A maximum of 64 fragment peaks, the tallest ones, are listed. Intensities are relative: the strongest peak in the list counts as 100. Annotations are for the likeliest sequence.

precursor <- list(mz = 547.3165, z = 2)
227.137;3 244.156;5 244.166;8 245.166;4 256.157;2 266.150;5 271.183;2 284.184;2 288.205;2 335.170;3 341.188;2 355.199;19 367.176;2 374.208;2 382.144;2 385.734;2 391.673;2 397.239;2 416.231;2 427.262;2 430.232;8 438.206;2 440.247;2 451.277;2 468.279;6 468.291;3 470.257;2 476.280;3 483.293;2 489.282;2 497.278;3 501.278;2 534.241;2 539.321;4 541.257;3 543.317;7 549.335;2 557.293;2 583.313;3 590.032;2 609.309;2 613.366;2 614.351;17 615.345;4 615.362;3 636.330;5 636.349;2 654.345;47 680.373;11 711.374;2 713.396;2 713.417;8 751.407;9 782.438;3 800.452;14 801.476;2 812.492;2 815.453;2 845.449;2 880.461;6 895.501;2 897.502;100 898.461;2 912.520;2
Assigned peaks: 227.137 y2-17, 244.166 y2, 341.188 y3-18, 355.199 internal PSVA, 430.232 y4, 440.247 y9-18(2+), 468.279 internal PSVAI, 539.321 internal PSVAIA, 543.317 y5, 614.351 y6, 713.417 y7, 782.438 y8-18, 800.452 y8, 897.502 y9
Likeliest peptide: PVPSVAIADPK
Confidence: 99%
Other contenders: nothing close
Precursor mass error: +0.5 ppm
Share of listed intensity explained: 52%
Cleavages seen: 7 of 10
From protein: Zinc metalloprotease (CCNA_00251, A0A0H3C5H5)
Protein positions: 148-158
Organism: Caulobacter vibrioides
Stretches of unproven order: P1-V2, A8-D9, P10-K11

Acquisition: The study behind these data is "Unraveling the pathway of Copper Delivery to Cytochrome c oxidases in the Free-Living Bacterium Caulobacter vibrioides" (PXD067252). Species: Caulobacter vibrioides NA1000. Experimental condition: strain: NA1000; material: whole cells. The sample was digested using trypsin. Acquisition was done on timsTOF Pro.